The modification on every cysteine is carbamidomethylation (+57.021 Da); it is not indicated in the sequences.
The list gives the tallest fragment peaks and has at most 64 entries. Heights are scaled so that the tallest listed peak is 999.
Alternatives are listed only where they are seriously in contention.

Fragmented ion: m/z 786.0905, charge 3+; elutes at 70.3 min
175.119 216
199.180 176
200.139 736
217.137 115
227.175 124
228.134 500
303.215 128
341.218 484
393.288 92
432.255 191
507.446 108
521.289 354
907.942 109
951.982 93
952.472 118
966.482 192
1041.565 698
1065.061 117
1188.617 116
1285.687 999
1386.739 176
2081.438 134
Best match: NILIATGSEATPFPGLNIDEKR
Match probability: 0.90
Modifications: none | Elemental formula: C104H170N28O34 | Calculated mass: 2355.2434 Da | Error: +2.6 ppm | Bond coverage: 9 of 21 | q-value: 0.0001 | Taxon: Aspergillus brasiliensis | Residues whose order the peaks leave open: N1-I2, A5-A10, P12-F13, P14-D19
Interpreted peaks: 1285.687 -> y11+ | 200.139 -> a2+ | 1041.565 -> y9+ | 228.134 -> b2+ | 341.218 -> b3+ | 521.289 -> y9++ | 175.119 -> y1+ | 432.255 -> y3+ | 199.180 -> int. IL-CO | 1386.739 -> y12+ | 303.215 -> y2+ | 227.175 -> int. IL | 1065.061 -> y20++ | 907.942 -> y17-NH3++ | 951.982 -> y18++

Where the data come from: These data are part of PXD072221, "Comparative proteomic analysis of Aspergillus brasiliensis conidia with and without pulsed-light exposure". Organism(s): Aspergillus brasiliensis CBS 101740. Recorded for this sample: strain: CBS 101740; material: conidia; treatment: pulsed light; dose: 1.24 J/cm2. The sample was digested using trypsin. Acquired on Q Exactive HF.